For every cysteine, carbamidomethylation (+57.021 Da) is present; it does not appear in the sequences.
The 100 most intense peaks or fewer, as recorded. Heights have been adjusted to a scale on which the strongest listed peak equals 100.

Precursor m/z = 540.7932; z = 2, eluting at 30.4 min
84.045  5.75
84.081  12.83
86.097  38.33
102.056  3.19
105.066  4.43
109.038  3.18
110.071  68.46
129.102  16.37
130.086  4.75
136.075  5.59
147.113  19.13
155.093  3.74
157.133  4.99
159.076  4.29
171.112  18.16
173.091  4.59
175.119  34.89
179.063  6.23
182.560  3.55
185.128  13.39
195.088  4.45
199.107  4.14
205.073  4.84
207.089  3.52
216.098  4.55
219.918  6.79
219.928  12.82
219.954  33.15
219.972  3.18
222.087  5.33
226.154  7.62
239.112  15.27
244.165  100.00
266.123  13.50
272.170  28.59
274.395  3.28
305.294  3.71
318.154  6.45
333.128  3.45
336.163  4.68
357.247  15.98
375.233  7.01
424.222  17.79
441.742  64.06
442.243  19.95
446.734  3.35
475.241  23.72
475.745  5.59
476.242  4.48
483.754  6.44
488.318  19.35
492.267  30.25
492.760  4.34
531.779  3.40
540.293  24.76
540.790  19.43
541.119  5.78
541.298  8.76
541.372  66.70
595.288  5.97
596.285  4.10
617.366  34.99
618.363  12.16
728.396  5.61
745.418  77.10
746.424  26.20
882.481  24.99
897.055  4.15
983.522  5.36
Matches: {"PTHQELSLR": "near certain, 99%"}
Modified residues: none
Elemental formula: C46H77N15O15
Monoisotopic mass: 1079.5724 Da
Intensity explained: 51%
Protein match: Eukaryotic translation initiation factor 4G1, isoform B (eIF4G1, A8DZ29)
Position in protein: 754-762
Neutral mass: 1079.572 Da
Assignments:
- y1, 175.12
- y3, 375.23
- y4, 488.32
- y5, 617.37
- y6, 745.42
- y7, 882.48
- y7^2, 441.74
- y8, 983.52
- y8^2, 492.27
- b2, 199.11
- b3, 336.16
- y6-NH3, 728.40
- y8-NH3^2, 483.75
- b3-H2O, 318.15
- a2, 171.11
- p-H2O^2, 531.78
- p^2, 540.79
- internal TH, 239.11
- internal HQ, 266.12
- immonium E-H2O, 84.05
- immonium L/I, 86.10
- immonium E, 102.06
- immonium H, 110.07
- y7^2 isotope, 442.24
- y6 isotope, 746.42

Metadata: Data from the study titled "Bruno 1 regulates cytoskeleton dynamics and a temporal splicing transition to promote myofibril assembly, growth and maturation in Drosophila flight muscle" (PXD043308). The biological source of the sample is Drosophila melanogaster. The digesting enzyme was trypsin. Instrument: Q Exactive HF, HCD.